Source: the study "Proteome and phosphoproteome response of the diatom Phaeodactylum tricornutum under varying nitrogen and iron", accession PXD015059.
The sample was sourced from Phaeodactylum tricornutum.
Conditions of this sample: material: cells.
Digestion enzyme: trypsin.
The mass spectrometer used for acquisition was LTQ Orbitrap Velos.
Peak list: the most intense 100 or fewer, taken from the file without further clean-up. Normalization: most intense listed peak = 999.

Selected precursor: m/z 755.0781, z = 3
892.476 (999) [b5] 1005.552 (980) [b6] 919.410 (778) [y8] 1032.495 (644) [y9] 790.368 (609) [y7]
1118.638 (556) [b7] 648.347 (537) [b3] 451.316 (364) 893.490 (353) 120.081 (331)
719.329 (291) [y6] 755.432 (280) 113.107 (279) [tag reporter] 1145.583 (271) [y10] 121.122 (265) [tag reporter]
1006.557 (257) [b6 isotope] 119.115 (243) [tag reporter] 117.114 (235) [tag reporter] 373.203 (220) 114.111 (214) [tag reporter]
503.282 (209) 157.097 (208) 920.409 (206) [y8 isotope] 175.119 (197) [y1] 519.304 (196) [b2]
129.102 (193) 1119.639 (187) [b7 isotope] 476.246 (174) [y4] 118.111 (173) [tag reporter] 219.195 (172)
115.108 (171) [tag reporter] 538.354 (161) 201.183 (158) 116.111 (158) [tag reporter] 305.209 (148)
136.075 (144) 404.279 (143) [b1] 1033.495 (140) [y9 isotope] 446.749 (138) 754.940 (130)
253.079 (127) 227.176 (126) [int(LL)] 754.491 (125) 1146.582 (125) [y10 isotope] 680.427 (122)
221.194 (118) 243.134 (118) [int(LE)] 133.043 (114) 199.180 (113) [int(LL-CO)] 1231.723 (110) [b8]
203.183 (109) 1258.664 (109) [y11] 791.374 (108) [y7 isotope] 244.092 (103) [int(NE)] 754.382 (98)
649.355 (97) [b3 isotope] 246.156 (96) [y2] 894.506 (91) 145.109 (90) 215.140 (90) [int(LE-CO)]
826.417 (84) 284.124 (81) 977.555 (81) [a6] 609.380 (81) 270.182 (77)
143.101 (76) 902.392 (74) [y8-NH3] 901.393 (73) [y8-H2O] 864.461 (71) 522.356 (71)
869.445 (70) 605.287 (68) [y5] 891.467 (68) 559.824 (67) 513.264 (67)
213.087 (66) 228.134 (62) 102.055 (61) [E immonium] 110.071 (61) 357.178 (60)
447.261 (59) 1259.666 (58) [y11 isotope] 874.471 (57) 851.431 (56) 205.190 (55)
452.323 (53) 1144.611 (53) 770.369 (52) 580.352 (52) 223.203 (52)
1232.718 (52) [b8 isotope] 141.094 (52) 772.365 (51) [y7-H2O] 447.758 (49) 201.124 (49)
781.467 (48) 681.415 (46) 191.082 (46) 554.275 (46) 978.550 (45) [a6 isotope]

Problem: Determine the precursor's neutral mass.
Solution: That works out to 2262.212 Da: (m/z − 1.00728) × 3.

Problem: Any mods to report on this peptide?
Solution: Yes. To be listed: an iTRAQ 8-plex tag on the N-terminus and deamidation on Q15.

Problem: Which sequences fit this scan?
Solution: [iTRAQ8plex]-VDEPFLLLLEANETQ[Deamidated]AR (very high)

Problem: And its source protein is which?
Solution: Uncharacterized protein (PHATRDRAFT_47215, B7G2V7), residues 315 to 331.

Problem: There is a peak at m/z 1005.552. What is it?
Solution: Assignment for m/z 1005.552: b6, i.e. the first 6 residues (VDEPFL), charge 1+.